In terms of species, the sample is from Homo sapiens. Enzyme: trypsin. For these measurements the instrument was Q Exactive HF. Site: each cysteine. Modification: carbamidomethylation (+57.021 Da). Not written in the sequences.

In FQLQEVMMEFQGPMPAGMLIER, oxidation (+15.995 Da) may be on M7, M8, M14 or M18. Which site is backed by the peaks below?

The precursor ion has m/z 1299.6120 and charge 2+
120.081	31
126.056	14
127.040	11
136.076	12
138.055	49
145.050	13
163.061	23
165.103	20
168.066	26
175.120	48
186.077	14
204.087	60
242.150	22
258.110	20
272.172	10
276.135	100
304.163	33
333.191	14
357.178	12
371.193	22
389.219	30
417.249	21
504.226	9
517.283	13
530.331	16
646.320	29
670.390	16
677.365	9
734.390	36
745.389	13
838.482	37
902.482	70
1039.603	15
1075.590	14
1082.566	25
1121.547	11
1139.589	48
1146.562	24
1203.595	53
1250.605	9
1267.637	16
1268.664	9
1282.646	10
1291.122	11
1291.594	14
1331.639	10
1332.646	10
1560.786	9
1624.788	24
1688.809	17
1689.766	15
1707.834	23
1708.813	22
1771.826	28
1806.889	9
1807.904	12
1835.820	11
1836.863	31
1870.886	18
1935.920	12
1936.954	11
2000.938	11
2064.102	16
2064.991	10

The modification resides on M18; written in full, FQLQEVMMEFQGPMPAGM(+15.99)LIER. Putting the modification on M18 matches y5+ at 677.365, y6+ at 734.390 and y8+ at 902.482; putting it on M14 does not. There is a fit between y5+ at 677.365, y6+ at 734.390 and y8+ at 902.482 and M18, and none between y5+ at 677.365, y6+ at 734.390 and y8+ at 902.482 and M8. It is M18, and not M7, that fits y5+ at 677.365, y6+ at 734.390 and y8+ at 902.482.

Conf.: confident
Assignments:
* 175.120 = y1+
* 304.163 = y2+
* 417.249 = y3+
* 530.331 = y4+
* 677.365 = y5+
* 734.390 = y6+
* 902.482 = y8+
* 276.135 = b2+
* 389.219 = b3+
* 517.283 = b4+
* 646.320 = b5+
* 745.389 = b6+
* 670.390 = y6-CH4SO+
* 838.482 = y8-CH4SO+
* 357.178 = internal QEV
* 371.193 = internal LQE
* 120.081 = Imm-F